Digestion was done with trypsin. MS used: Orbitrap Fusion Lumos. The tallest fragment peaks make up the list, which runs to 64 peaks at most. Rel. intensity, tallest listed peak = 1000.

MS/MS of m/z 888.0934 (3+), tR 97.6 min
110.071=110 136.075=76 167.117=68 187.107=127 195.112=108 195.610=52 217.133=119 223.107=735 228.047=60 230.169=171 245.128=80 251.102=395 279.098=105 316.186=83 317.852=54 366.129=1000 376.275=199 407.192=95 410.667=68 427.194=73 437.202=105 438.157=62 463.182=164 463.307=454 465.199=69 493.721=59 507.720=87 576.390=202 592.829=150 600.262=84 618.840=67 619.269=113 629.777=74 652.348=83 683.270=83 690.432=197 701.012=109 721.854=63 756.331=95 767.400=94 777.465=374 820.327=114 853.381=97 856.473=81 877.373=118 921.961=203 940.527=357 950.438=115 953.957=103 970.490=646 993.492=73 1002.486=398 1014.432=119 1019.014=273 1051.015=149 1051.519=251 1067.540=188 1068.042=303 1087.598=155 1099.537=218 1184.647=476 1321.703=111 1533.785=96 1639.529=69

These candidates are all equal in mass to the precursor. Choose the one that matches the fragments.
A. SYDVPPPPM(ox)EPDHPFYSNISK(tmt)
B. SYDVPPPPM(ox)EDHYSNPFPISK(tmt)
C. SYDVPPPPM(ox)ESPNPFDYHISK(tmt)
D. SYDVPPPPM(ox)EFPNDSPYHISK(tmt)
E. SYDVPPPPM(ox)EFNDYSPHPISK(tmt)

Which one? A, SYDVPPPPM(ox)EPDHPFYSNISK(tmt).

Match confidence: 0.98
Assignments: 366.129 b3, 223.107 a2, 970.490 y15-CH4SO²⁺, 1184.647 y8, 463.307 y2, 1002.486 y15²⁺, 251.102 b2, 777.465 y5, 940.527 y6, 1068.042 y17-CH4SO²⁺ iso1, 1019.014 y16-CH4SO²⁺, 1051.519 y16²⁺ iso1, 1099.537 y17²⁺, 921.961 y14-CH4SO²⁺, 576.390 y3, 376.275 y1, 690.432 y4, 1067.540 y17-CH4SO²⁺, 230.169 whole tag, 1087.598 y7, 592.829 y8²⁺, 1051.015 y16²⁺, 217.133 PF-CO internal, 1321.703 y9, 110.071 imm(H), 195.112 PP internal, 437.202 a4, 279.098 YD internal, 953.957 y14²⁺, 1533.785 y11, 767.400 y11²⁺, 683.270 PPM(ox)EPD internal, 652.348 y9-H2O²⁺, 245.128 PF internal, 136.075 imm(Y), 465.199 b4, 167.117 PP-CO internal